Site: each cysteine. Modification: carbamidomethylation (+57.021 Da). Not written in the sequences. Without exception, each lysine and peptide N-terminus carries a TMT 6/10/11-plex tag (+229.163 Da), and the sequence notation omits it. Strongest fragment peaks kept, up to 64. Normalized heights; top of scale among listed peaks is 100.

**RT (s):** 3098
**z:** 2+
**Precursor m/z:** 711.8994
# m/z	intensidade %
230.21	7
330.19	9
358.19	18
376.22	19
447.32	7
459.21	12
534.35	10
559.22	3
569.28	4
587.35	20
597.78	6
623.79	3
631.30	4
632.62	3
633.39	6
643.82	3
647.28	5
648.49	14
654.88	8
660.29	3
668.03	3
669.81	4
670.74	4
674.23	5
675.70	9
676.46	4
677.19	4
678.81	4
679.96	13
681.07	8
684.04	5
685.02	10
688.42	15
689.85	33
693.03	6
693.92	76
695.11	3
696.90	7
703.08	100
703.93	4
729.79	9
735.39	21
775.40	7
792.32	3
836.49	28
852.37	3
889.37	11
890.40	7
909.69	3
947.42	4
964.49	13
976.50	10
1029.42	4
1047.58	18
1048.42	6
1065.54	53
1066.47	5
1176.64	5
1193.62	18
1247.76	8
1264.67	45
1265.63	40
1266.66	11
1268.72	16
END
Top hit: QTQTSNSAK
Estimated probability: 99%
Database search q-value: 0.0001
Neutral mass: 1421.784 Da
Peptide ends: one end was not made by the enzyme
Fragment annotation: 330.19 [a1], 358.19 [b1], 376.22 [y1], 447.32 [y2], 459.21 [b2], 534.35 [y3], 569.28 [b3-H2O], 587.35 [b3], 631.30 [y4-NH3], 648.49 [y4], 688.42 [b4], 703.08 [p-H2O++], 735.39 [y5], 775.40 [b5], 836.49 [y6], 889.37 [b6], 890.40 [b6 iso1], 947.42 [y7-NH3], 964.49 [y7], 976.50 [b7], 1029.42 [b8-H2O], 1047.58 [b8 or y8-H2O], 1065.54 [y8], 1066.47 [y8 iso1]

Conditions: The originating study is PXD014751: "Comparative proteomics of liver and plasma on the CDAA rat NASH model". Derived from Rattus norvegicus. The protease used was trypsin. Acquisition: CID on Orbitrap Fusion Lumos. Fragments were measured at unit resolution, so match them within 0.5 m/z.